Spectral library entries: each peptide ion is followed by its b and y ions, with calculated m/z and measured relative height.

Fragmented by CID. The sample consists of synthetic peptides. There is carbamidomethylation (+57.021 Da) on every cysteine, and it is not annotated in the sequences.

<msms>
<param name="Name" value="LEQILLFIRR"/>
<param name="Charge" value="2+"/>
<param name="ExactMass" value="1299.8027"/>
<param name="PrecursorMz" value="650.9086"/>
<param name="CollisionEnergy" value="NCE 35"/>
<moz>243.134 331.220 352.732 371.193 409.274 444.304 484.277 529.845 563.853 591.373 594.367 597.361 704.457 710.445 817.541 857.513 930.625 970.597 1058.683 1126.698</moz>
<i>13 2 1 23 4 5 11 100 4 12 11 14 11 4 10 5 4 2 7 40</i>
<ion>"b2" "y2" "y5^2+" "b3" "y6^2+" "y3" "b4" "y8^2+" "b9^2+" "y4" "y9^2+" "b5" "y5" "b6" "y6" "b7" "y7" "b8" "y8" "b9"</ion>
</msms>

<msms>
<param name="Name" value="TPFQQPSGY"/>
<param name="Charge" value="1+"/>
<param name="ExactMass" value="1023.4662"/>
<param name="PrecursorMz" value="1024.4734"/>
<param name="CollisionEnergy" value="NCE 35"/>
<moz>326.135 346.176 423.187 474.235 551.246 602.293 679.305 699.346 786.378 826.373 843.400 923.426</moz>
<i>2 3 23 13 13 100 9 2 9 13 13 7</i>
<ion>"y3" "b3" "y4" "b4" "y5" "b5" "y6" "b6" "b7" "y7" "b8" "y8"</ion>
</msms>

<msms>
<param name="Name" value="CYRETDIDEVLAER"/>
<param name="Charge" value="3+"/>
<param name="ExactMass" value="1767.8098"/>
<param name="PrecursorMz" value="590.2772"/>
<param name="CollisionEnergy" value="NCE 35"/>
<moz>175.119 294.179 304.162 305.126 324.101 375.199 413.163 416.214 469.705 472.756 480.202 488.283 527.219 530.269 580.793 587.351 609.245 641.274 645.315 697.816 710.293 716.394 723.365 733.335 797.856 825.320 831.421 938.404 944.505 1053.431 1059.532 1182.473 1281.542</moz>
<i>5 2 11 1 1 41 6 5 51 4 7 58 28 10 100 2 4 65 5 25 3 12 4 12 4 8 13 14 1 5 1 4 1</i>
<ion>"y1" "y5^2+" "y2" "b4^2+" "b2" "y3" "b6^2+" "y7^2+" "b7^2+" "y8^2+" "b3" "y4" "b8^2+" "y9^2+" "y10^2+" "y5" "b4" "b10^2+" "y11^2+" "b11^2+" "b5" "y6" "y12^2+" "b12^2+" "b13^2+" "b6" "y7" "b7" "y8" "b8" "y9" "b9" "b10"</ion>
</msms>

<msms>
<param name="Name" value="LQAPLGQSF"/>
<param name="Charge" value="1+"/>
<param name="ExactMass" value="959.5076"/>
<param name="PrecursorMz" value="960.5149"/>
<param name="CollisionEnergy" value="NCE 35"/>
<moz>313.187 381.177 410.240 438.198 523.324 551.282 580.345 648.335 708.404 719.372 795.436 847.431</moz>
<i>1 1 1 1 5 1 5 100 27 58 17 1</i>
<ion>"b3" "y3" "b4" "y4" "b5" "y5" "b6" "y6" "b7" "y7" "b8" "y8"</ion>
</msms>

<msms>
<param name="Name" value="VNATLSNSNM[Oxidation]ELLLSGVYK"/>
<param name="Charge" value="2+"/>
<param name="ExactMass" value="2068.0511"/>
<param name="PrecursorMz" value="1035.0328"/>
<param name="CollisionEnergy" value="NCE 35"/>
<moz>409.245 499.287 553.298 641.839 666.382 700.362 742.377 779.466 785.893 787.394 842.435 892.550 901.437 928.477 985.499 1021.593 1177.515 1282.671 1290.599 1369.703 1403.683 1483.746 1570.778 1603.800 1683.862 1784.910</moz>
<i>5 17 76 8 53 6 9 26 7 6 13 26 49 14 23 8 9 23 12 30 25 55 100 13 6 3</i>
<ion>"y3" "b5" "y5" "y11^2+" "y6" "b7" "y13^2+" "y7" "y14^2+" "b8" "y15^2+" "y8" "b9" "y17^2+" "y18^2+" "y9" "b11" "y11" "b12" "y12" "b13" "y13" "y14" "b15" "y15" "y16"</ion>
</msms>

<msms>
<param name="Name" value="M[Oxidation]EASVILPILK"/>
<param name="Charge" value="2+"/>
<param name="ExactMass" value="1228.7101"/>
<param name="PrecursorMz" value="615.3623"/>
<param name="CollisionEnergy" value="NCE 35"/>
<moz>260.197 277.085 292.213 348.122 373.281 398.289 435.154 470.334 477.323 534.223 541.845 583.418 647.307 696.502 760.391 795.570 857.444 882.602 953.639 970.528 1082.682 1083.612</moz>
<i>10 26 1 48 4 1 16 88 1 16 3 99 19 100 21 38 2 81 51 7 5 11</i>
<ion>"y2" "b2" "y5^2+" "b3" "y3" "y7^2+" "b4" "y4" "y9^2+" "b5" "y10^2+" "y5" "b6" "y6" "b7" "y7" "b8" "y8" "y9" "b9" "y10" "b10"</ion>
</msms>

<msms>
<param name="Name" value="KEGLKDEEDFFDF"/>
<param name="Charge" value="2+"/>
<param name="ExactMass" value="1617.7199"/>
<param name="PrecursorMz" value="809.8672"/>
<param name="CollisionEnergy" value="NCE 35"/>
<moz>258.145 281.113 315.166 428.182 428.250 465.232 522.746 556.345 575.250 596.246 596.280 669.814 671.372 681.298 690.277 727.328 800.415 819.320 929.457 948.362 1044.484 1063.389 1191.484 1191.553 1304.568 1338.621 1361.590 1453.648 1490.632</moz>
<i>1 3 1 5 5 1 2 5 3 8 8 25 6 1 1 100 7 1 7 2 16 2 15 15 1 6 4 1 3</i>
<ion>"b2" "y2" "b3" "y3" "b4" "b8^2+" "b9^2+" "b5" "y4" "y9^2+" "b10^2+" "b11^2+" "b6" "y11^2+" "y5" "b12^2+" "b7" "y6" "b8" "y7" "b9" "y8" "y9" "b10" "y10" "b11" "y11" "b12" "y12"</ion>
</msms>

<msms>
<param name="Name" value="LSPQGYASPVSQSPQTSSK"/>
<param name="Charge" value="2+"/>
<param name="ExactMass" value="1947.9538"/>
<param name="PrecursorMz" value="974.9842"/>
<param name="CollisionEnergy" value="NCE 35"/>
<moz>298.176 321.177 422.225 426.235 475.233 483.256 550.283 573.293 616.810 646.320 647.336 652.328 717.357 734.368 762.370 804.389 826.400 862.427 874.926 901.441 918.442 949.458 1000.510 1048.527 1087.542 1145.580 1215.600 1232.612 1302.632 1303.649 1399.685 1466.712 1523.734 1527.744 1628.792 1651.792 1715.823 1748.845 1802.856</moz>
<i>1 1 1 1 1 1 1 1 1 3 8 1 4 8 1 4 1 2 100 1 4 10 3 1 1 28 4 20 4 14 1 2 4 1 1 1 1 1 1</i>
<ion>"b3" "y3" "y4" "b4" "y9^2+" "b5" "y5" "y11^2+" "y12^2+" "b6" "y6" "y13^2+" "b7" "y7" "y15^2+" "b8" "y16^2+" "y8" "y17^2+" "b9" "y18^2+" "y9" "b10" "y10" "b11" "y11" "b12" "y12" "b13" "y13" "b14" "y14" "y15" "b15" "b16" "y16" "b17" "y17" "b18"</ion>
</msms>

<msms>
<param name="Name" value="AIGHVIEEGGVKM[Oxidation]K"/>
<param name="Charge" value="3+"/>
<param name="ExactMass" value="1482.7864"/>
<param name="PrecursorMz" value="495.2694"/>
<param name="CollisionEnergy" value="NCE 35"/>
<moz>147.113 185.128 190.108 211.625 239.642 242.150 261.159 289.670 294.148 296.184 318.181 360.706 379.209 382.702 422.243 425.227 447.223 453.738 478.277 503.766 521.312 531.783 553.300 578.333 591.361 595.830 621.829 635.354 650.340 669.348 706.882 720.404 764.397 849.446 893.440 906.468 963.489 1006.524 1062.558 1105.592 1190.653</moz>
<i>1 4 1 1 1 1 1 1 5 1 19 1 4 9 5 1 3 1 7 5 3 1 15 3 3 1 10 6 100 1 2 8 3 6 2 1 1 2 1 1 1</i>
<ion>"y1" "b2" "b4^2+" "y3^2+" "b5^2+" "b3" "y4^2+" "y5^2+" "y2" "b6^2+" "y6^2+" "b7^2+" "b4" "y7^2+" "y3" "b8^2+" "y8^2+" "b9^2+" "b5" "y9^2+" "y4" "b11^2+" "y10^2+" "y5" "b6" "b12^2+" "y11^2+" "y6" "y12^2+" "b13^2+" "y13^2+" "b7" "y7" "b8" "y8" "b9" "b10" "y9" "b11" "y10" "b12"</ion>
</msms>

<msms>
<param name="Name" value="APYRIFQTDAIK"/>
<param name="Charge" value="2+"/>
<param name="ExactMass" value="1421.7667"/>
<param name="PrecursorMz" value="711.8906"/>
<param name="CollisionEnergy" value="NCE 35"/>
<moz>260.197 331.234 332.160 338.187 411.721 438.740 446.261 468.263 488.262 489.264 546.777 547.309 582.296 601.346 627.846 638.838 675.367 676.372 748.414 822.436 876.473 935.520 977.520 1091.621 1092.547 1163.584 1254.684 1276.668 1351.737</moz>
<i>10 36 5 1 1 6 10 2 14 5 36 36 15 12 4 4 9 17 20 12 30 11 9 3 100 86 2 80 1</i>
<ion>"y2" "y3" "b3" "y6^2+" "y7^2+" "b7^2+" "y4" "y8^2+" "b4" "b8^2+" "b9^2+" "y5" "b10^2+" "b5" "y10^2+" "b11^2+" "y6" "y11^2+" "b6" "y7" "b7" "y8" "b8" "y9" "b9" "b10" "y10" "b11" "y11"</ion>
</msms>

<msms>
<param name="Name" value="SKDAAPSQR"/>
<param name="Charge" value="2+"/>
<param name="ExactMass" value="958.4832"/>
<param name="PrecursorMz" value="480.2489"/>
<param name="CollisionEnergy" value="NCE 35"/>
<moz>175.119 216.134 237.121 244.135 303.178 315.172 329.164 331.161 390.210 402.198 436.733 473.235 487.262 558.299 570.288 629.337 657.320 744.363 785.379</moz>
<i>5 29 2 4 1 3 2 16 6 42 15 24 67 41 8 43 1 100 3</i>
<ion>"y1" "b2" "b5^2+" "y4^2+" "y2" "y6^2+" "b7^2+" "b3" "y3" "b4" "y8^2+" "b5" "y4" "y5" "b6" "y6" "b7" "y7" "b8"</ion>
</msms>

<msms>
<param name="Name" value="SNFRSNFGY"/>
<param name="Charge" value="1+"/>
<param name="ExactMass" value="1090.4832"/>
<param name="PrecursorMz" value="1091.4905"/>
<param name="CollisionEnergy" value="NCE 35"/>
<moz>349.151 386.171 500.214 505.252 587.246 592.284 706.327 743.347 853.395 890.416 910.417 1004.458</moz>
<i>12 10 2 86 6 25 42 30 30 61 100 9</i>
<ion>"b3" "y3" "y4" "b4" "y5" "b5" "b6" "y6" "b7" "y7" "b8" "y8"</ion>
</msms>

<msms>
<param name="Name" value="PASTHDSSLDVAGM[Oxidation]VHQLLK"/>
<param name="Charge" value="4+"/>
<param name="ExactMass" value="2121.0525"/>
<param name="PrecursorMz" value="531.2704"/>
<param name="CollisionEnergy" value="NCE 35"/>
<moz>169.097 187.144 246.494 247.622 251.173 256.129 260.197 305.135 319.703 338.192 348.651 357.177 369.237 371.215 373.281 392.167 409.557 447.252 448.709 471.266 476.262 494.236 501.340 505.273 506.223 506.784 541.247 543.615 555.757 556.318 583.934 589.302 591.275 609.263 613.832 619.786 621.628 622.984 638.398 651.995 659.323 670.374 675.674 693.304 696.295 713.890 737.467 742.838 757.406 783.327 811.367 875.397 883.449 884.502 896.411 931.939 941.524 977.489 1011.438 1012.561 1110.506 1111.629 1181.543 1226.656 1238.565</moz>
<i>7 3 2 25 4 5 9 30 5 3 18 8 12 12 12 16 6 8 20 36 9 18 20 22 61 99 9 3 12 56 9 39 17 18 89 11 12 10 100 77 17 23 70 6 20 20 16 4 40 13 6 7 5 4 5 21 9 1 9 9 1 2 1 1 1</i>
<ion>"b2" "y3^2+" "y6^3+" "b5^2+" "y4^2+" "b3" "y2" "b6^2+" "y5^2+" "y9^3+" "b7^2+" "b4" "y6^2+" "y10^3+" "y3" "b8^2+" "y11^3+" "y12^3+" "b9^2+" "y8^2+" "y13^3+" "b5" "y4" "y14^3+" "b10^2+" "y9^2+" "b16^3+" "y15^3+" "b11^2+" "y10^2+" "b17^3+" "y16^3+" "b12^2+" "b6" "y11^2+" "b13^2+" "b18^3+" "y17^3+" "y5" "y18^3+" "b19^3+" "y12^2+" "y19^3+" "b14^2+" "b7" "y13^2+" "y6" "b15^2+" "y14^2+" "b8" "b16^2+" "b17^2+" "y16^2+" "y7" "b9" "b18^2+" "y8" "y18^2+" "b10" "y9" "b11" "y10" "b12" "y11" "b13"</ion>
</msms>

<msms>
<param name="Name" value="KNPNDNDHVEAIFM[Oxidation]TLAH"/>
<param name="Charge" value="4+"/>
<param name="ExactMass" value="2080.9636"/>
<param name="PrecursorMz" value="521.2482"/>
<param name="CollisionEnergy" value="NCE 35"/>
<moz>156.077 221.126 227.114 243.145 294.644 312.470 340.198 342.159 345.493 368.178 388.507 399.672 412.186 424.720 428.885 441.246 449.881 454.241 460.239 468.202 498.904 505.242 517.736 543.584 569.268 574.294 581.598 582.257 588.281 617.776 651.964 674.318 683.311 700.337 735.349 747.852 757.359 798.338 821.370 848.433 871.894 919.471 935.397 963.954 1034.465 1048.513 1234.545</moz>
<i>2 1 2 1 5 1 3 1 1 35 1 1 1 1 1 22 5 1 1 2 5 14 1 1 2 1 5 5 18 50 2 100 1 1 8 32 1 2 3 1 1 1 1 1 1 1 1</i>
<ion>"y1" "y4^2+" "y2" "b2" "y5^2+" "b8^3+" "y3" "b6^2+" "b9^3+" "y6^2+" "b10^3+" "b7^2+" "b11^3+" "y7^2+" "y11^3+" "y4" "b12^3+" "b4" "y8^2+" "b8^2+" "b13^3+" "y13^3+" "b9^2+" "y14^3+" "b5" "y10^2+" "y15^3+" "b10^2+" "y5" "b11^2+" "y17^3+" "b12^2+" "b6" "y12^2+" "y6" "b13^2+" "y13^2+" "b7" "b14^2+" "y7" "y15^2+" "y8" "b8" "b17^2+" "b9" "y9" "b11"</ion>
</msms>